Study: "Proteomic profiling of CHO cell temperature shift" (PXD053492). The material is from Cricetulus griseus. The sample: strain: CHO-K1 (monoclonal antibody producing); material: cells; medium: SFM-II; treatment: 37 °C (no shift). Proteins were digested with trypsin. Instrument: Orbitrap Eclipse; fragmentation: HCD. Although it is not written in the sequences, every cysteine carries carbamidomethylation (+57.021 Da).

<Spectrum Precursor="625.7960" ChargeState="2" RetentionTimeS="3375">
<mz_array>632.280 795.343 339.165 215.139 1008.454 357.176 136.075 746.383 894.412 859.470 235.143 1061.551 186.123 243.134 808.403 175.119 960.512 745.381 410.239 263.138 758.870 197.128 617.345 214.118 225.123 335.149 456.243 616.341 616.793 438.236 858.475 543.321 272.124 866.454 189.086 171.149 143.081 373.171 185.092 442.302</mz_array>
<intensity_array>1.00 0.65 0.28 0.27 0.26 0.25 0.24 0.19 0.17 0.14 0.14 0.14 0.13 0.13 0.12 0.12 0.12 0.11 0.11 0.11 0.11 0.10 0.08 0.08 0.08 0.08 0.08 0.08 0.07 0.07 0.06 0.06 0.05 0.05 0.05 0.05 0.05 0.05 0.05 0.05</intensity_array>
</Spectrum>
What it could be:
1. ELNVYPAECR (prob. 99%)
Mods: only the fixed ones
Calculated monoisotopic mass: 1249.5761 Da
Precursor error: +1.1 ppm
Backbone bonds with an ion: 6 of 9
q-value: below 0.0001
Protein's organism: Cricetulus griseus
Measured neutral mass: 1249.577 Da
Stretches of unproven order: E1-L2, P6-E8
Assignments:
ion	m/z
immonium Y	136.075
y1	175.119
internal NV-CO	186.123
internal NV	214.118
a2	215.139
b2-H2O	225.123
internal VY-CO	235.143
b2	243.134
internal VY	263.138
y2	335.149
b3-H2O	339.165
b3	357.176
b4-H2O	438.236
b4	456.243
parent-H2O++	616.793
y5	632.280
y6	795.343
y7	894.412
y8	1008.454